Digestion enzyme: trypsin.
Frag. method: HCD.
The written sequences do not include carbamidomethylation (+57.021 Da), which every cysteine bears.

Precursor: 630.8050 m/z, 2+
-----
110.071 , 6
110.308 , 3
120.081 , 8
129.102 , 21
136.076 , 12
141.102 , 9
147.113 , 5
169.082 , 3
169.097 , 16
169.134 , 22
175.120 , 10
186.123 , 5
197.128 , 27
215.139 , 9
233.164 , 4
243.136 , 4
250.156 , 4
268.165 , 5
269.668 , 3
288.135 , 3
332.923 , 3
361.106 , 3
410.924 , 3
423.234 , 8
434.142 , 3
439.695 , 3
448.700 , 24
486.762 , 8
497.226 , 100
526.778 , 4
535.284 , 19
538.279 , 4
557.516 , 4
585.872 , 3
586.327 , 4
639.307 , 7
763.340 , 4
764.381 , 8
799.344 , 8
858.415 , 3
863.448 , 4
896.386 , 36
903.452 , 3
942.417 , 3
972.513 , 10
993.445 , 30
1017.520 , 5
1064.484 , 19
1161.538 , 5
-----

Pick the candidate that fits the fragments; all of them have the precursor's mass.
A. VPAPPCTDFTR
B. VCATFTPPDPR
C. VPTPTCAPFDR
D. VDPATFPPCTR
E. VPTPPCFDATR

The answer is A. Matched b and y ions: 12 for A, 2 for B, 4 for C, 2 for D and 4 for E.

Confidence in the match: 0.99
Matched peaks: imm. F (120.08); int(PA-CO) (141.10); int(PA) (169.10); a(2) (169.13); y(1) (175.12); b(2) (197.13); b(3)-H2O (250.16); b(3) (268.17); y(3) (423.23); y(7)-H2O^2+ (439.70); y(7)^2+ (448.70); y(8)^2+ (497.23); y(5) (639.31); y(6) (799.34); y(7) (896.39); y(8) (993.45); y(9) (1064.48); y(10) (1161.54)